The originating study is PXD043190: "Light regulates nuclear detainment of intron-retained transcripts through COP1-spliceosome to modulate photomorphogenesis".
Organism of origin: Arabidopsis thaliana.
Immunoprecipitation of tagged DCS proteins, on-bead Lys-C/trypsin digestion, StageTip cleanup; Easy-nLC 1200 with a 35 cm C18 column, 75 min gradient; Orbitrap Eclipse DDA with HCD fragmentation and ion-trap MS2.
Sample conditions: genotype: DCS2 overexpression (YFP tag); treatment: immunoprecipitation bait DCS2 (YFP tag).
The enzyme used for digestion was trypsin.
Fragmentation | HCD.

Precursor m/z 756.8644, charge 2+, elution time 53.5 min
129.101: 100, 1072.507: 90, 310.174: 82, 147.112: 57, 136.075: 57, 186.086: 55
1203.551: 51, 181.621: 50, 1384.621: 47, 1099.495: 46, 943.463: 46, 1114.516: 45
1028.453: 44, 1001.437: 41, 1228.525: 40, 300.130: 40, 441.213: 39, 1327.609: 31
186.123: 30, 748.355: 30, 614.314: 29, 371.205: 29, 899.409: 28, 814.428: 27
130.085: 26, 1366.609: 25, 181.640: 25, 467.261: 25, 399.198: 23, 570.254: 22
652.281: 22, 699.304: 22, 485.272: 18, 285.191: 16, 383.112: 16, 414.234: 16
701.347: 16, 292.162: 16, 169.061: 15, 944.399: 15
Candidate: KGVEAESIEEMYK
Probability: 99%
Calculated mass: 1511.7178 Da | Error: -2.3 ppm | Explained intensity: 76% | Backbone bonds with an ion: 12 of 12 | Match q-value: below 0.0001 | Precursor neutral mass: 1511.714 Da
Marked peaks: 129.101 y1-H2O; 130.085 y1-NH3; 136.075 imm. Y; 147.112 y1; 186.123 b2; 285.191 b3; 292.162 y2-H2O; 310.174 y2; 399.198 b8-NH3^2; 414.234 b4; 441.213 y3; 467.261 b5-H2O; 485.272 b5; 570.254 y4; 614.314 b6; 699.304 y5; 701.347 b7; 748.355 parent-NH3^2; 814.428 b8; 899.409 y7; 943.463 b9; 1028.453 y8; 1072.507 b10; 1099.495 y9; 1203.551 b11; 1228.525 y10; 1327.609 y11; 1366.609 b12; 1384.621 y12